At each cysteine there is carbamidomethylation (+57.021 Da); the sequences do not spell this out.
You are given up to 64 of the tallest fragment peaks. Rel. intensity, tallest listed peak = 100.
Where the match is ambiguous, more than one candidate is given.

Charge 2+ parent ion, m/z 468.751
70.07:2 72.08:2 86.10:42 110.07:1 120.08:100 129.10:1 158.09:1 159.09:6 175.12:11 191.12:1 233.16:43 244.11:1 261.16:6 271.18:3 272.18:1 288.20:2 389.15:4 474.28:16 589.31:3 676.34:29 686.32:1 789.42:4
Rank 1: FLSDWIR [secure]
PTMs: none
Calculated mass: 935.4865 Da
Explained intensity: 96%
Protein: Dimethylglycine dehydrogenase, mitochondrial (dmgdh, A0A8C4DC00)
Protein positions: 415-421
Species: Dicentrarchus labrax
Neutral mass: 935.487 Da
Peak identities:
70.07 2 none
72.08 2 none
86.10 42 imm. L/I
110.07 1 none
120.08 100 imm. F
129.10 1 none
158.09 1 y(1)-NH3
159.09 6 imm. W
175.12 11 y(1)
191.12 1 none
233.16 43 a(2)
244.11 1 none
261.16 6 b(2)
271.18 3 y(2)-NH3
272.18 1 none
288.20 2 y(2)
389.15 4 internal SDW
474.28 16 y(3)
589.31 3 y(4)
676.34 29 y(5)
686.32 1 none
789.42 4 y(6)

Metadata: The sample is from Dicentrarchus labrax. Experimental condition: material: liver; time: 85 days of feeding. Protease used: trypsin. Instrument used: Q Exactive.